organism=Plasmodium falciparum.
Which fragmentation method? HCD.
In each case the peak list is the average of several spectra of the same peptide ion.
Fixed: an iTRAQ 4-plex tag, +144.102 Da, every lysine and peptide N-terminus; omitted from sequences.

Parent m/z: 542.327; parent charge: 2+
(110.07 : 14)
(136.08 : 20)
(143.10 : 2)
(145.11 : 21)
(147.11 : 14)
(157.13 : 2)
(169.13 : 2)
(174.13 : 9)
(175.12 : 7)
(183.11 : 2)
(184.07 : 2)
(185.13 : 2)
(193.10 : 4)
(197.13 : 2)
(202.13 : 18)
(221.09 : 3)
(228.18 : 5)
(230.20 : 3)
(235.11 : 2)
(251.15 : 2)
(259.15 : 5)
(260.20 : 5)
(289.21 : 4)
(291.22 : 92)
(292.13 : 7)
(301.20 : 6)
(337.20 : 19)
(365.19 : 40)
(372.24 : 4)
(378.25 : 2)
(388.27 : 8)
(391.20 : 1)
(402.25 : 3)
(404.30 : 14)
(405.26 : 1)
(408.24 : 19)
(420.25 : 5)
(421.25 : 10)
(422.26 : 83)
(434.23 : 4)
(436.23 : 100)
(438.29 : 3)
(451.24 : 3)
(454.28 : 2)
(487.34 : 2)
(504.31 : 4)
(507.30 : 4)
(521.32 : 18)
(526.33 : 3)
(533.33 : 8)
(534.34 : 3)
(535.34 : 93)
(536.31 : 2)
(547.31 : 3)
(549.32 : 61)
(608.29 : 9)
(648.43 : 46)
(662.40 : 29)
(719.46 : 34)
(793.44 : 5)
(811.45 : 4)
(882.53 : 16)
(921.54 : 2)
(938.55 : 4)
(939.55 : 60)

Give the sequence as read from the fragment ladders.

Neutral precursor mass: 1082.639 Da, from m/z 542.327 at charge 2+.

y ladder, starting at 19.018 for water plus a proton, read from the C-terminus:
y1 291.22: +272.20 = K(+144.10)
y2 422.26: +131.04 = M
y3 535.34: +113.08 = L/I
y4 648.43: +113.09 = L/I
y5 719.46: +71.03 = A
y6 882.53: +163.07 = Y
Going from the last y ion to the whole peptide (MH+): 201.12 = G with the terminal +144.10

From the N-terminus, the b series, with one proton (1.007) as its origin:
b1 202.13: +201.12 = G with the terminal +144.10
b2 365.19: +163.06 = Y
b3 436.23: +71.04 = A
b4 549.32: +113.09 = L/I
b5 662.40: +113.08 = L/I
b6 793.44: +131.04 = M
Remainder from the last b ion to MH+ minus water: 272.20 = K(+144.10)

The matched peptide is GYAILMK, calculated mass 1082.640 Da. The mass differences alone cannot distinguish L from I.

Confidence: 99%
Assignments: 136.08 (immonium Y), 145.11 (tag ion), 157.13 (internal AI-CO), 174.13 (a1), 185.13 (internal AI), 202.13 (b1), 235.11 (internal YA), 291.22 (y1), 337.20 (a2), 365.19 (b2), 408.24 (a3), 422.26 (y2), 436.23 (b3), 521.32 (a4), 535.34 (y3), 549.32 (b4), 648.43 (y4), 662.40 (b5), 719.46 (y5), 793.44 (b6), 882.53 (y6)